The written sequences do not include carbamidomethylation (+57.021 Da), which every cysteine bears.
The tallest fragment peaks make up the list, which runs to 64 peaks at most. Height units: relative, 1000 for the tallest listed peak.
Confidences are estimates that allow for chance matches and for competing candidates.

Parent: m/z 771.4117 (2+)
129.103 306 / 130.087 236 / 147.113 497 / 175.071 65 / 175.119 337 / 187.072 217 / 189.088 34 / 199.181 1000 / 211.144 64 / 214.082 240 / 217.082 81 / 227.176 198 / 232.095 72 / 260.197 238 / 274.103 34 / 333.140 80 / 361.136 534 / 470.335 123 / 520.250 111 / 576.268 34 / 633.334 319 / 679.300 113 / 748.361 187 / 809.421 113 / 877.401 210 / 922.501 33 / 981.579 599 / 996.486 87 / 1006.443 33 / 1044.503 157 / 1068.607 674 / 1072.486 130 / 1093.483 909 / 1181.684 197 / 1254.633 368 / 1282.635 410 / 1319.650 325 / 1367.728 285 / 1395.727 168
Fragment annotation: 147.113 -> y(1), 260.197 -> y(2), 470.335 -> y(4), 981.579 -> y(8), 1068.607 -> y(9), 1181.684 -> y(10), 1367.728 -> y(12), 175.071 -> b(2), 232.095 -> b(3), 361.136 -> b(4), 1072.486 -> b(10), 1282.635 -> b(12), 1395.727 -> b(13), 129.103 -> y(1)-H2O, 130.087 -> y(1)-NH3, 214.082 -> b(3)-H2O, 576.268 -> b(11)-H2O++, 333.140 -> a(4), 1044.503 -> a(10), 1254.633 -> a(12), 187.072 -> internal GE, 199.181 -> internal LI-CO, 211.144 -> internal PL, 227.176 -> internal LI, 274.103 -> internal SGE
ID: SSGEISPEREPLIK, 99%
Mods: none
Formula: C66H112N18O24
Calculated mass: 1540.8097 Da
Intensity explained: 71%
Backbone bonds with an ion: 8 of 13
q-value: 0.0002
Precursor neutral mass: 1540.809 Da
Residues whose order the peaks leave open: P7-E10, P11-L12

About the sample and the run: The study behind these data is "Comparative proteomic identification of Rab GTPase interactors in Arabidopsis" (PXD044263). The sample is from Arabidopsis thaliana. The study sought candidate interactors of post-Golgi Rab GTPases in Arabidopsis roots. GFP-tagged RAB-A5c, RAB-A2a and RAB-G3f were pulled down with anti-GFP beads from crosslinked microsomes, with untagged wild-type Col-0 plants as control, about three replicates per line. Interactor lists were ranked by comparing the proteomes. Experimental condition: strain: Col-0; material: roots; treatment: naphthyl acetic acid; dose: 5 µM; time: 3 days after treatment (17 days growth); medium: 0.3x Murashige and Skoog, 1% sucrose, liquid; extract: anti-GFP co-immunoprecipitation of crosslinked microsomes. Protease used: trypsin. Spectra were acquired on Q Exactive.